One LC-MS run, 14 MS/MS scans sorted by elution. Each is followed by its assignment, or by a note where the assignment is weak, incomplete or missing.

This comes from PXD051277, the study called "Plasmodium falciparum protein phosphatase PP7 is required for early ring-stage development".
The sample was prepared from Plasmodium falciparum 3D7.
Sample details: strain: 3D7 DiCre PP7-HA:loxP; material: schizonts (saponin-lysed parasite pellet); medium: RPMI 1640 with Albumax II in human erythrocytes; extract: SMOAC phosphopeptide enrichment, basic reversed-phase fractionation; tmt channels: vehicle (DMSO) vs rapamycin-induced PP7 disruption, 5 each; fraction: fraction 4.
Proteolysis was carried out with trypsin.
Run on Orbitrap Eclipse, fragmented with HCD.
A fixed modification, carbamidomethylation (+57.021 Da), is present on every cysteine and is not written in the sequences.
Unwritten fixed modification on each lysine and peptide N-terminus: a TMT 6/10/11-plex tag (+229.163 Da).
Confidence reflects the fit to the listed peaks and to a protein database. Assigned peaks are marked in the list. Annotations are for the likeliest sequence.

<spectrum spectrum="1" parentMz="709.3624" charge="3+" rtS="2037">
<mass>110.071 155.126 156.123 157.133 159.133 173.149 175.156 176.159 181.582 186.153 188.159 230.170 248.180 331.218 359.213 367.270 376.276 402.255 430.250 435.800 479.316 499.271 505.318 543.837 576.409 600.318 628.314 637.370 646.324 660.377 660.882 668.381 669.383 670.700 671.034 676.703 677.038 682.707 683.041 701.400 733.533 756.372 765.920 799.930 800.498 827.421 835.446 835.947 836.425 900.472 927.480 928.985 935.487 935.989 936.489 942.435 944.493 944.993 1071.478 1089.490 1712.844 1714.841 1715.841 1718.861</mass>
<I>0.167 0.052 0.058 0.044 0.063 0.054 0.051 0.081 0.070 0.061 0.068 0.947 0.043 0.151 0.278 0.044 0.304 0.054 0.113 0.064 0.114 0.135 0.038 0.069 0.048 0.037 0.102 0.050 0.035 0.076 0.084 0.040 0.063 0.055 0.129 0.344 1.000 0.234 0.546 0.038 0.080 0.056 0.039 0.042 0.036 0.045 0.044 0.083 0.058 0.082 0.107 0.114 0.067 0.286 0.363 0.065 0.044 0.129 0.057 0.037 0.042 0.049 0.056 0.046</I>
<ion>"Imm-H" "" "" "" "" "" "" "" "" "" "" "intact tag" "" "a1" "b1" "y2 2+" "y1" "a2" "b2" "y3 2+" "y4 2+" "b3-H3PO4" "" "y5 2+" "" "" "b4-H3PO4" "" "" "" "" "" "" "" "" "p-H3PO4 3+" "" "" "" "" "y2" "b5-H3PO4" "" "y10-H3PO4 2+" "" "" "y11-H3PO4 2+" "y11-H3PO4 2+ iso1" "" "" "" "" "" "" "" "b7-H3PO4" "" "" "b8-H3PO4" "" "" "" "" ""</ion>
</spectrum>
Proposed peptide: EAS[Phospho]EQGEESHKK, probability 99%
Error: -0.3 ppm | Bond coverage: 7 of 11 | Source protein: Merozoite surface protein 4 (PF3D7_0207000, Q7KWJ2) | Residues whose order the peaks leave open: S3-E7

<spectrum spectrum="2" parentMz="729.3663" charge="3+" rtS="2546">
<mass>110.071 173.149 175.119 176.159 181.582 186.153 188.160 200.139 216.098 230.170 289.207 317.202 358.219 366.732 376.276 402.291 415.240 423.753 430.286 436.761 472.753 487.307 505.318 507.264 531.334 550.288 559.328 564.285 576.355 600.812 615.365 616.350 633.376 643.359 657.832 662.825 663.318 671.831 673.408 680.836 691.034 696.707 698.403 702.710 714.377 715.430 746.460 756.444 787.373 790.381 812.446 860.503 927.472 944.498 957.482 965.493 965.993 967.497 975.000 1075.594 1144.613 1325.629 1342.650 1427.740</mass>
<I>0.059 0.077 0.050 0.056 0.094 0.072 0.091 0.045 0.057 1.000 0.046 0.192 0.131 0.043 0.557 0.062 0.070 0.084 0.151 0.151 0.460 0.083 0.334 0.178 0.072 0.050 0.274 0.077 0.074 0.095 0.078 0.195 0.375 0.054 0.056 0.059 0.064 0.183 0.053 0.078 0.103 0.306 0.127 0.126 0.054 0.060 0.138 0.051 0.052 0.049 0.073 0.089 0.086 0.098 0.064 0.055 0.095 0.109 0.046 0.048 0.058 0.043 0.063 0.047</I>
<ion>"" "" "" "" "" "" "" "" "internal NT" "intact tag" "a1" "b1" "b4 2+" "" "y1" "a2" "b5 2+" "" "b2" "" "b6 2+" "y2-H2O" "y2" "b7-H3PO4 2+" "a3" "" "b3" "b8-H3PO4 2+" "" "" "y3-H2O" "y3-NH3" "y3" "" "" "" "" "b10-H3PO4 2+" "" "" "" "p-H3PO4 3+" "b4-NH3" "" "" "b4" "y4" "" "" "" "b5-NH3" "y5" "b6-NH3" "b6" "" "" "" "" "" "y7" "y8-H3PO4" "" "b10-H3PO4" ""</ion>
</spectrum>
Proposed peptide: SLERNDS[Phospho]NTNIQEK, probability 99%
Error: -0.5 ppm | Bond coverage: 12 of 13 | Source protein: DnaJ protein, putative (PF3D7_1149600, Q8IHM7) | Residues whose order the peaks leave open: N8-T9

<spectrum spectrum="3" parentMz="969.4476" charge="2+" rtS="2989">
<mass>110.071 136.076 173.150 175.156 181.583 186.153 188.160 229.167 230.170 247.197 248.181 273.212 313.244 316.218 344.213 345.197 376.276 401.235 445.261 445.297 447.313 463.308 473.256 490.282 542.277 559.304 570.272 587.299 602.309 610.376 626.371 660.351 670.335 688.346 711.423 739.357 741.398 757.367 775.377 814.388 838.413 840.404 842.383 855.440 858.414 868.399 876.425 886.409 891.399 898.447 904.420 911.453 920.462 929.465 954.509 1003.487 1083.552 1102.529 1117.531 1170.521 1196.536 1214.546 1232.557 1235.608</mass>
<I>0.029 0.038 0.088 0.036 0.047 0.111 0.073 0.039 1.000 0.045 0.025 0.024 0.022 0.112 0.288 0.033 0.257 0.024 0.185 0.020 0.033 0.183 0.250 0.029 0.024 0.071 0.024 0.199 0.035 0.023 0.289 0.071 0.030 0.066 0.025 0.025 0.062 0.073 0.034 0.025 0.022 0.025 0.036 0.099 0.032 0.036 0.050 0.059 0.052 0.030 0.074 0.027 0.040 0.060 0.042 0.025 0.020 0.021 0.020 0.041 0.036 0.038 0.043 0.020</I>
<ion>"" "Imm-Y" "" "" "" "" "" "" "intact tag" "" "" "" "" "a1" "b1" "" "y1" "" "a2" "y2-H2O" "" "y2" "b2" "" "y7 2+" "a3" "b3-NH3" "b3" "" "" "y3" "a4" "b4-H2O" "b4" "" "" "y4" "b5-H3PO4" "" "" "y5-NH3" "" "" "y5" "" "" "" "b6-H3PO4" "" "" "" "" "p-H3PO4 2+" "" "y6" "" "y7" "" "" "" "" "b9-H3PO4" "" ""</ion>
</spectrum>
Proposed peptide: NENTS[Phospho]EVNDYSK, probability 98%
Error: -0.8 ppm | Bond coverage: 11 of 11 | Source protein: CUGBP Elav-like family member 1 (PF3D7_1359400, Q8IDB7) | Residues whose order the peaks leave open: none

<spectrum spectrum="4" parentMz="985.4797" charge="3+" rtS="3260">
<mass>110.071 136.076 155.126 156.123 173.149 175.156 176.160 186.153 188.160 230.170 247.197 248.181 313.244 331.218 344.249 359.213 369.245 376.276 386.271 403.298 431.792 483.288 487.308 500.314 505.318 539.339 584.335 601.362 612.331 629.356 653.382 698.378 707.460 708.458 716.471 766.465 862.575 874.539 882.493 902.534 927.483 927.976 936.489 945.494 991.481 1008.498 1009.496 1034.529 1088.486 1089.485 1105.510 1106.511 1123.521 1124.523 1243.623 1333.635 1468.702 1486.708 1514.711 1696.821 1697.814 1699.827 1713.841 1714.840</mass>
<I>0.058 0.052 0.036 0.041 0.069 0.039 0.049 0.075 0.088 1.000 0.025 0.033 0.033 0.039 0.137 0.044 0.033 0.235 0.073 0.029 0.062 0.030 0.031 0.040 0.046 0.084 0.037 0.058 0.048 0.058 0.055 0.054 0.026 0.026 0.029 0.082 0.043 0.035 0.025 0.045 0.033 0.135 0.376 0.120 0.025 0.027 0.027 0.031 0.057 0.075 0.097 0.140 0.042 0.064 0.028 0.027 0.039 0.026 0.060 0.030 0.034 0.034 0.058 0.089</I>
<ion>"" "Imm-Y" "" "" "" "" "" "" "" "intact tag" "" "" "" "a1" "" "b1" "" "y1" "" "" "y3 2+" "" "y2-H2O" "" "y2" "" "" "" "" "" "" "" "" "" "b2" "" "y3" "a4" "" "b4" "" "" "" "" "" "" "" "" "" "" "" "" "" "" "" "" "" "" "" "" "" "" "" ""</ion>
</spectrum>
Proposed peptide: EKGEY[Phospho]GEGTDDEEDKEK, probability 50%; or EKGEYGEGT[Phospho]DDEEDKEK, probability 40%
Positional isomers that this scan does not fully resolve.
Source protein: Translation-enhancing factor (PF3D7_0202400, O96127)

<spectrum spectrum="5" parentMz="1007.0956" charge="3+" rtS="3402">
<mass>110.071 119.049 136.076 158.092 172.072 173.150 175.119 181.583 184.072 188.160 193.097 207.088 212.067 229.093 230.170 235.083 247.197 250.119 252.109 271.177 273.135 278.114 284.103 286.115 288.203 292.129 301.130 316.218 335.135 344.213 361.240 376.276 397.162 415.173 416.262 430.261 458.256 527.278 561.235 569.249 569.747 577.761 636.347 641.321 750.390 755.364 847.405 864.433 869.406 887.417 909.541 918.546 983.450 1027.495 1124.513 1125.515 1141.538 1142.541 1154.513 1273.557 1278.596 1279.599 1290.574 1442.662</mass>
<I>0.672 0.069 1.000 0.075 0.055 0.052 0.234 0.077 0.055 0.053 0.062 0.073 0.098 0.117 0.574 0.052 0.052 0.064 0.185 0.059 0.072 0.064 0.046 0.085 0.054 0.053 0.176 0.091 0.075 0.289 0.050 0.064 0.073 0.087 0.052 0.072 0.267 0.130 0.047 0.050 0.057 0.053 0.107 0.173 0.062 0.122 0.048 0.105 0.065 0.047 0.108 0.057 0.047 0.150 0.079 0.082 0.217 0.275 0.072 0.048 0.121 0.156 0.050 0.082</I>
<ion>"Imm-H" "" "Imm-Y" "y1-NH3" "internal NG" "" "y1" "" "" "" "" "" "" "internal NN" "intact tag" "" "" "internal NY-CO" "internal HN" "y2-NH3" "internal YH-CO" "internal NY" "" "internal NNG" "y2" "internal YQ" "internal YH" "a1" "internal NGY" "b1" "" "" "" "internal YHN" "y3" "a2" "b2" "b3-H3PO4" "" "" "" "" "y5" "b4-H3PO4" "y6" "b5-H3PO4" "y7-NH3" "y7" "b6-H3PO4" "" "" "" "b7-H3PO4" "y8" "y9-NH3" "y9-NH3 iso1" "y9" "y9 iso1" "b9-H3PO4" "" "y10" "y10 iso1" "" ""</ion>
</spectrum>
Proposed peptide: NNS[Phospho]NNNNNGYYYHNYNNGYQIR, probability 99%
Error: +0.5 ppm | Bond coverage: 11 of 21 | Source protein: Protein serine/threonine kinase-1 (PF3D7_1445400, Q8IL19) | Residues whose order the peaks leave open: S3-Y12, G18-Y19

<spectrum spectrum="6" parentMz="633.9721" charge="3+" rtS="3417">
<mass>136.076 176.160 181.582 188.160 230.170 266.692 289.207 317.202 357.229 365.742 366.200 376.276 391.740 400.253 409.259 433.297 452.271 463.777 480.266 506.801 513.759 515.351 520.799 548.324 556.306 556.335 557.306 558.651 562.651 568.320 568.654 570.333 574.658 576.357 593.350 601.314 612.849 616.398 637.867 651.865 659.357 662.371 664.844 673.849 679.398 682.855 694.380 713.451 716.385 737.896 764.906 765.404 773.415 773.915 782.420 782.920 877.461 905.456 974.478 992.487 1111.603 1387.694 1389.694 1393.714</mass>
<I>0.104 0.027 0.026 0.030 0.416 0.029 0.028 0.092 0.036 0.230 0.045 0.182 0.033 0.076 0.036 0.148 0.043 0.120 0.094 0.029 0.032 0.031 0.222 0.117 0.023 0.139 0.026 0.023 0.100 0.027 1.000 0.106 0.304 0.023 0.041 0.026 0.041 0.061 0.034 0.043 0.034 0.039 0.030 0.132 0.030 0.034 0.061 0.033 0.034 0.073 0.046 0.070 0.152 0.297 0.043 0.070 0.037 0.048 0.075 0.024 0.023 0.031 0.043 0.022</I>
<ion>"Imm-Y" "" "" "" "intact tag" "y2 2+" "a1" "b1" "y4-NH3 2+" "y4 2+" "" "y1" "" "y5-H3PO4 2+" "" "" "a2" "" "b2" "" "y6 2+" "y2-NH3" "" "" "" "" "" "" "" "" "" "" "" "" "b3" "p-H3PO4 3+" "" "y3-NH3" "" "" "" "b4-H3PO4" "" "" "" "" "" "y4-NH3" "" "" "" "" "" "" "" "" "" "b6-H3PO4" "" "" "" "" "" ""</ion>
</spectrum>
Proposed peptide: SYLS[Phospho]NES[Phospho]PTRK, probability 99%
Error: -0.1 ppm | Bond coverage: 7 of 10 | Source protein: Regulator of chromosome condensation, putative (PF3D7_0711500, C0H4M6) | Residues whose order the peaks leave open: S4-N5, E6-S7, P8-T9

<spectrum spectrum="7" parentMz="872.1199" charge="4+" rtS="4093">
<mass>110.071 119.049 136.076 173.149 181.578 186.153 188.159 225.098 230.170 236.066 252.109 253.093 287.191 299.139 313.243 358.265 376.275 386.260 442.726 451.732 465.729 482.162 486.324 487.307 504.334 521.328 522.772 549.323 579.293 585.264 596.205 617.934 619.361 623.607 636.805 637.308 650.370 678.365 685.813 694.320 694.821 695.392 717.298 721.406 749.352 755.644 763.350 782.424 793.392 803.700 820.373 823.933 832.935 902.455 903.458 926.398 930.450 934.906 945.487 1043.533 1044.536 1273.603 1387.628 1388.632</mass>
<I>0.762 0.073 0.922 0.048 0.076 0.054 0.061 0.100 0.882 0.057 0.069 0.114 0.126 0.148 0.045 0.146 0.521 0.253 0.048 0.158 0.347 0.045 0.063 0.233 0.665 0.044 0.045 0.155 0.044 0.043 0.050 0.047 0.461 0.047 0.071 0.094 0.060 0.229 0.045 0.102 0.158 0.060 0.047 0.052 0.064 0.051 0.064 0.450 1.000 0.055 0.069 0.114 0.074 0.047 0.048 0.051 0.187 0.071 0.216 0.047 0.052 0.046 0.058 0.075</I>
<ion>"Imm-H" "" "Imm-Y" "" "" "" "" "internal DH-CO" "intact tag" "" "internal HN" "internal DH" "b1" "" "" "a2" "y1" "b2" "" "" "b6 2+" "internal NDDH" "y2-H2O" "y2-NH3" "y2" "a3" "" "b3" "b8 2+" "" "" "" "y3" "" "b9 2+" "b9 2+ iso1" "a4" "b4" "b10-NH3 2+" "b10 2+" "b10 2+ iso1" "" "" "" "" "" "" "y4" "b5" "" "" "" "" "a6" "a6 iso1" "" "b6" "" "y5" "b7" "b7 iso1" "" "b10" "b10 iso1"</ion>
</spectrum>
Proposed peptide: GVYEDHLNDDHNNDDS[Phospho]NNYYYDQK, probability 80%; or GVYEDHLNDDHNNDDSNNY[Phospho]YYDQK, probability 15%
Positional isomers that this scan does not fully resolve.
Source protein: Uncharacterized protein (PF3D7_0504800, C0H4C4)

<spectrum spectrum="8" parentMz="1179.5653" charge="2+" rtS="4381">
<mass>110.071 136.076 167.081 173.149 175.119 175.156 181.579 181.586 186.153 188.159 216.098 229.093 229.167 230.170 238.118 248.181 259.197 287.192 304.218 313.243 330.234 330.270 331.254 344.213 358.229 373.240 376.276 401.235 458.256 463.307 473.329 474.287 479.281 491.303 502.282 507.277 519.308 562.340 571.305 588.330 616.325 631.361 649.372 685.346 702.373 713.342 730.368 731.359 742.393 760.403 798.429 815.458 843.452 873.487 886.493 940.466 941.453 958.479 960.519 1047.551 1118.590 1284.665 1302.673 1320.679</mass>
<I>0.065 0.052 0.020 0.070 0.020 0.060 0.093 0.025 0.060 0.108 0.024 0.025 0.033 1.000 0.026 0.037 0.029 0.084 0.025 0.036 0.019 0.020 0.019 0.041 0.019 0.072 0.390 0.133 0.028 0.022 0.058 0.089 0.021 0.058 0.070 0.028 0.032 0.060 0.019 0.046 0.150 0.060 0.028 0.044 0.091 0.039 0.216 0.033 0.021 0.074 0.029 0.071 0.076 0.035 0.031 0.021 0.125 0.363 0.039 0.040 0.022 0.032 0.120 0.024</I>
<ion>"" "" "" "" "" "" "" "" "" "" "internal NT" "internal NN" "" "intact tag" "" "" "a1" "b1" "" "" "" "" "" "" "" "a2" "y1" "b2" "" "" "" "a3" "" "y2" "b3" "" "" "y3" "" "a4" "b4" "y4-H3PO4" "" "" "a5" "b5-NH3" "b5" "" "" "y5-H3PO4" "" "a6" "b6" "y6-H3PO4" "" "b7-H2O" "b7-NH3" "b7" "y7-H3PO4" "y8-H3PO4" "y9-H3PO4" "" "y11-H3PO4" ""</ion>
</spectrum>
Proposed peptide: GNTNNLDPSASSLES[Phospho]ADK, probability 70%; or GNTNNLDPSASS[Phospho]LESADK, probability 20%; or GNTNNLDPSAS[Phospho]SLESADK, probability 5%
Positional isomers that this scan does not fully resolve.
Source protein: HECT-type E3 ubiquitin transferase (PF3D7_0826100, Q8IB94)

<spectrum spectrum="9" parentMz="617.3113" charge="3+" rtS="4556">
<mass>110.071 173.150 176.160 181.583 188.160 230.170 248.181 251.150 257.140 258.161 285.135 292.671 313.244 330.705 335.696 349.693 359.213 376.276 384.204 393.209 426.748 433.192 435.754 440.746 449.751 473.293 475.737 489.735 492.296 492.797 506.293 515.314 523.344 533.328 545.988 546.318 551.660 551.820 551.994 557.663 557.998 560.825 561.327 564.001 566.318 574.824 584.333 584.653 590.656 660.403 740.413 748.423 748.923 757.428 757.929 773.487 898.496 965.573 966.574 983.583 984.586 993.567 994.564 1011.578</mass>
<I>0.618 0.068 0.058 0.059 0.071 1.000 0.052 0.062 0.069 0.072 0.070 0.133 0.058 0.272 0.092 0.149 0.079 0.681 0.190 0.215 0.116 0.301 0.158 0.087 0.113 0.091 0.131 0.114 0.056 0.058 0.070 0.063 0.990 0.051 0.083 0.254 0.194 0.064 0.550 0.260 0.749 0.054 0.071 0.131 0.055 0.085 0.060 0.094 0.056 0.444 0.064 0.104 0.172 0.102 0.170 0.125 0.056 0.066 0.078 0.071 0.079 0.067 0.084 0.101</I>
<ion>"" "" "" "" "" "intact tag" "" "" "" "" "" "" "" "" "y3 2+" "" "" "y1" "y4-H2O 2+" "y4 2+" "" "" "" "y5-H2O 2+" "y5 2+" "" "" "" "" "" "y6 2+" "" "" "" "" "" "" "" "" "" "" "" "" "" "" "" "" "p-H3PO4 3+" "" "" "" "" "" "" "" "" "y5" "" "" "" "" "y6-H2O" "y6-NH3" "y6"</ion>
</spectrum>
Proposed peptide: S[Phospho]EAQNIIDMYK, probability 40%

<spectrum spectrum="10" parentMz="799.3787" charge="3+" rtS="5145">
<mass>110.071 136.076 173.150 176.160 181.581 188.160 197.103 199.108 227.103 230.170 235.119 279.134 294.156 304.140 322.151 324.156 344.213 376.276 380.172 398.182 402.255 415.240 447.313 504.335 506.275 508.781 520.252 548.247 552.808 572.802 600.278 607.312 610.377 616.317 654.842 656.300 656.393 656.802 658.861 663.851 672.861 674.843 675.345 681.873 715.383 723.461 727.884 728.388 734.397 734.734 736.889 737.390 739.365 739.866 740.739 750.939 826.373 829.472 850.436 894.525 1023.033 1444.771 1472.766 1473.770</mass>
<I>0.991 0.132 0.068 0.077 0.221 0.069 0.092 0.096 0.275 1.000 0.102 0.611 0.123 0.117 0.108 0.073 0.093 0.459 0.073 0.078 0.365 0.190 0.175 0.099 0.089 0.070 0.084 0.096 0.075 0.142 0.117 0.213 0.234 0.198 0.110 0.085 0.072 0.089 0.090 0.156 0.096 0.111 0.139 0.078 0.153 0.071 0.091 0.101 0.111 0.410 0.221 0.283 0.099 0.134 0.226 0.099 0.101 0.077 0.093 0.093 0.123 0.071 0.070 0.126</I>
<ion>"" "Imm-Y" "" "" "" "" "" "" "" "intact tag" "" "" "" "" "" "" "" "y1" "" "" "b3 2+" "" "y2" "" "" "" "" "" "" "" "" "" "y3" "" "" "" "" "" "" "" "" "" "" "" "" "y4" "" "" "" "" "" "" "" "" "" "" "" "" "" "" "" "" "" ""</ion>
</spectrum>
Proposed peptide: KTDY[Phospho]SS[Phospho]EDEIYAK, probability 35%; or KTDY[Phospho]S[Phospho]SEDEIYAK, probability 35%; or KTDYS[Phospho]S[Phospho]EDEIYAK, probability 20%
Positional isomers that this scan does not fully resolve.
Source protein: Uncharacterized protein (PF3D7_0704300, A0A143ZVW7)

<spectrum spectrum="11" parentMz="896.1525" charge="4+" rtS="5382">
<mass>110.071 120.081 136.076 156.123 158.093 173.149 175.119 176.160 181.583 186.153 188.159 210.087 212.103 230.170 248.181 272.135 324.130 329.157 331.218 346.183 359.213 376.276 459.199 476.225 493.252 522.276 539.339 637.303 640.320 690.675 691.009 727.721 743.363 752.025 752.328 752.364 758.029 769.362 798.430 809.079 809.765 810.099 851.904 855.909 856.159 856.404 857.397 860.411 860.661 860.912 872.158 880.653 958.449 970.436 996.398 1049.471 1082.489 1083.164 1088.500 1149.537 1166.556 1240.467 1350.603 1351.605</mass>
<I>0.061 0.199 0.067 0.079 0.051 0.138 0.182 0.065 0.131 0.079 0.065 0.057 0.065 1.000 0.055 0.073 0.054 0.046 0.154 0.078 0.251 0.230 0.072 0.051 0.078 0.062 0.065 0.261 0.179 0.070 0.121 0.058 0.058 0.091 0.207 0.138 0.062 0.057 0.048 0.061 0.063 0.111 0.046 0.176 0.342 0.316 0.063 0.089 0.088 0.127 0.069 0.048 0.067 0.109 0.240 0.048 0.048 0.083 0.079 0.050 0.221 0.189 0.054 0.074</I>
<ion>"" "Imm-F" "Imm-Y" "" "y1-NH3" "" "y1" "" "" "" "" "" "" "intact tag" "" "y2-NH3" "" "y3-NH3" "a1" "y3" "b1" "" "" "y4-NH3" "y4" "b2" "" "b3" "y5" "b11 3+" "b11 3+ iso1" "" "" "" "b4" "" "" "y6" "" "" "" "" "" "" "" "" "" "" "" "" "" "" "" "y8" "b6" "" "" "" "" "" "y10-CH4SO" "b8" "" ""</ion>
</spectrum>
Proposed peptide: EYDDEDEDKKDS[Phospho]DM[Oxidation]LNSEFFGNR, probability 98%
Error: +0.3 ppm | Bond coverage: 13 of 22 | Source protein: HECT-type E3 ubiquitin transferase (PF3D7_0704600, C0H4K6) | Residues whose order the peaks leave open: E5-D6, E7-D8, K9-D11, S12-L15, N16-S17, G21-N22

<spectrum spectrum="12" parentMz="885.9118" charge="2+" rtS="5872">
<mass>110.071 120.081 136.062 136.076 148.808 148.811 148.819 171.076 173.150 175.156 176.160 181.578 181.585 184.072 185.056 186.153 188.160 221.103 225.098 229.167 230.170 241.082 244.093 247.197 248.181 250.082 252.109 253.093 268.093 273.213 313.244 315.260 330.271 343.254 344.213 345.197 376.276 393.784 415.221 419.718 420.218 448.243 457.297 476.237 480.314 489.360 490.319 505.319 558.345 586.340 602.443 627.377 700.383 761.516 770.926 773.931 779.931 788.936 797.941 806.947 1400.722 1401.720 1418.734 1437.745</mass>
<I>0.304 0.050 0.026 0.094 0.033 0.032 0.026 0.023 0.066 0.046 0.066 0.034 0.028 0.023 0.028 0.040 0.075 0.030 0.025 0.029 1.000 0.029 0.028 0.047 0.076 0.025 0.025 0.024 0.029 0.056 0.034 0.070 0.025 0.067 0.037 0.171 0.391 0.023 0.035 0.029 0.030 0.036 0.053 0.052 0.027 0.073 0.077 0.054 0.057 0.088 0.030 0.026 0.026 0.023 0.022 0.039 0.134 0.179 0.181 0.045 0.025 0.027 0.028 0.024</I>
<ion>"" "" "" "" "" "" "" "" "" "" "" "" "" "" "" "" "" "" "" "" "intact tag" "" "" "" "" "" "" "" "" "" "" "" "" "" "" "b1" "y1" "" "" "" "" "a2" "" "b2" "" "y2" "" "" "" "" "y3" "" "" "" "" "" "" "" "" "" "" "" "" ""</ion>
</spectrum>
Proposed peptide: DMS[Phospho]SNSAS[Phospho]LIK, probability 20%; or DMS[Phospho]SNS[Phospho]ASLIK, probability 20%; or DMSS[Phospho]NSAS[Phospho]LIK, probability 20%; or DMSS[Phospho]NS[Phospho]ASLIK, probability 15%
Positional isomers that this scan does not fully resolve.

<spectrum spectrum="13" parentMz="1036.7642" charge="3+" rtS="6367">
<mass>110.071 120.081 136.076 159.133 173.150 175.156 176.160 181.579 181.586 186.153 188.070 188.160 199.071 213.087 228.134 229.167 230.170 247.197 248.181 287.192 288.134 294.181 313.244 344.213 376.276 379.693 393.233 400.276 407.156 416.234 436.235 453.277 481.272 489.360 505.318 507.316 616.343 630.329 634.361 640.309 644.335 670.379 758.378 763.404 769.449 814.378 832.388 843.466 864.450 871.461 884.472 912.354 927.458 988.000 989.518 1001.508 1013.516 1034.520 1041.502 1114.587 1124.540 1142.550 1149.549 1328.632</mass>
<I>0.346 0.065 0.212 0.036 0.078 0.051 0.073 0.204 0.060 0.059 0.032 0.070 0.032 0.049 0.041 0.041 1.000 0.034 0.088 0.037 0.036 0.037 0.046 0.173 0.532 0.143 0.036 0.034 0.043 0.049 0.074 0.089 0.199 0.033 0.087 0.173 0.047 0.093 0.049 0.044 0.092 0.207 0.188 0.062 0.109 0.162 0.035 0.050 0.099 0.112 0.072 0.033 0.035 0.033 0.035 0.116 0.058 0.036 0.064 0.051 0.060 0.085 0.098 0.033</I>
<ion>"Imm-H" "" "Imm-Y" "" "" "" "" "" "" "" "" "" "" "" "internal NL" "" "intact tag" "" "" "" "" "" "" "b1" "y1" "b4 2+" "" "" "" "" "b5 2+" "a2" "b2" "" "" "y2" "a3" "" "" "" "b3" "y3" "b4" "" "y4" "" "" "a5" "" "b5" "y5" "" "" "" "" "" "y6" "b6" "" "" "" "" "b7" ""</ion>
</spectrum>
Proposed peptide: NHYNLYDS[Phospho]NSM[Oxidation]TS[Phospho]YEDVYMK, probability 15%; or NHYNLYDS[Phospho]NS[Phospho]M[Oxidation]TSYEDVYMK, probability 15%; or NHYNLYDS[Phospho]NSM[Oxidation]T[Phospho]SYEDVYMK, probability 10%; or NHYNLYDSNS[Phospho]M[Oxidation]TS[Phospho]YEDVYMK, probability 10%
Positional isomers that this scan does not fully resolve.

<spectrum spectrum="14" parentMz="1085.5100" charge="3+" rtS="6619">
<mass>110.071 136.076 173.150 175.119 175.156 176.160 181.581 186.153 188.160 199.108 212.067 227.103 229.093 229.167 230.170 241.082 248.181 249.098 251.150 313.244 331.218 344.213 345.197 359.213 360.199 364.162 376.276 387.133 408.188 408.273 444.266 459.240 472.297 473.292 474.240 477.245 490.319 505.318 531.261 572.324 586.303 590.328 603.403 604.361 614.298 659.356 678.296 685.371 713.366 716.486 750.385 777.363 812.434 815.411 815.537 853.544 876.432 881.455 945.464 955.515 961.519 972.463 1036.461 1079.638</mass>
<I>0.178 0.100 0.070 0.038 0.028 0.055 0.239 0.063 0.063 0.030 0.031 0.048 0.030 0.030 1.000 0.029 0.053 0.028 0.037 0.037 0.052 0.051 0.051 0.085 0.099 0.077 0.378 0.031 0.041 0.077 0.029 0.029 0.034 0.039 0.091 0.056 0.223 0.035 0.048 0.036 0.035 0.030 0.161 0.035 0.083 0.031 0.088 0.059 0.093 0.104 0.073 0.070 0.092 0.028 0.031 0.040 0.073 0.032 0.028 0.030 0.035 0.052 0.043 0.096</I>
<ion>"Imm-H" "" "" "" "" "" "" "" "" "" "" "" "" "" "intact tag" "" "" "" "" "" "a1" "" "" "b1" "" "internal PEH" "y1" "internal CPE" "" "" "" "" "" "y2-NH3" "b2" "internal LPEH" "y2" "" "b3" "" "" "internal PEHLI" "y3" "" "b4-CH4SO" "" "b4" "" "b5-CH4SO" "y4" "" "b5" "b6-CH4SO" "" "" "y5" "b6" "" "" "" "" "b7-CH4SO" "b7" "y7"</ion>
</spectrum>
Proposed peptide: EDGM[Oxidation]VVCPEM[Oxidation]S[Phospho]EEDILPEHLINK, probability 99%
Error: +2.5 ppm | Bond coverage: 13 of 22 | Source protein: Protein SOC2, putative (PF3D7_1227500, Q8I5E3) | Residues whose order the peaks leave open: P8-L16, P17-E18